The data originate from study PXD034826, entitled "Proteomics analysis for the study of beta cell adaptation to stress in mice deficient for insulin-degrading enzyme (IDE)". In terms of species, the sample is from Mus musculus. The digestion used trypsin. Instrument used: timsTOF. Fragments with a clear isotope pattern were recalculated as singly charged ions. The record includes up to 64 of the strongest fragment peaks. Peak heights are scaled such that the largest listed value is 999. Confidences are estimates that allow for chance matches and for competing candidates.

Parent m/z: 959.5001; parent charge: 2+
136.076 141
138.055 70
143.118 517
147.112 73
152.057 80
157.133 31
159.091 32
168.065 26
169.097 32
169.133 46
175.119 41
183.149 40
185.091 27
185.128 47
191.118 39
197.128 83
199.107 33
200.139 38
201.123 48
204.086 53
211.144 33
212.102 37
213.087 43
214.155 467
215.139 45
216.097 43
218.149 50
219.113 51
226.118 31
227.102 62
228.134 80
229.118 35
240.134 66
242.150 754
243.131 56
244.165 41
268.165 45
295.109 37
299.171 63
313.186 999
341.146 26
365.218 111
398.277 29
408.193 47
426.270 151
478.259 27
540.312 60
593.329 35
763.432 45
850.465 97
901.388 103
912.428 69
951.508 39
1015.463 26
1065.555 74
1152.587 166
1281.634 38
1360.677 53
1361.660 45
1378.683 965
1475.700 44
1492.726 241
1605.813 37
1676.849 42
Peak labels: {"a1": 143.118, "y1": 147.112, "internal AL-28": 157.133, "internal AL": 185.128, "internal FA-28": 191.118, "internal PE-28": 199.107, "y2-18": 200.139, "y2-17": 201.123, "internal NP": 212.102, "a2": 214.155, "internal NT": 216.097, "y2": 218.149, "internal FA": 219.113, "internal PE": 227.102, "internal LN": 228.134, "internal LD": 229.118, "b2": 242.150, "internal ALN": 299.171, "b3": 313.186, "internal NPE": 341.146, "y3": 365.218, "a4": 398.277, "b4": 426.270, "b5": 540.312, "y5": 593.329, "y7": 763.432, "y8": 850.465, "y9": 951.508, "y10": 1065.555, "y11": 1152.587, "y12": 1281.634, "y13-18": 1360.677, "y13-17": 1361.660, "y13": 1378.683, "y14-17": 1475.700, "y14": 1492.726, "y15": 1605.813, "y16": 1676.849}
Call: [+57.0215]-LAALNPESNTSGLDIFAK
Chance of being right: 0.75
Precursor neutral mass: 1916.986 Da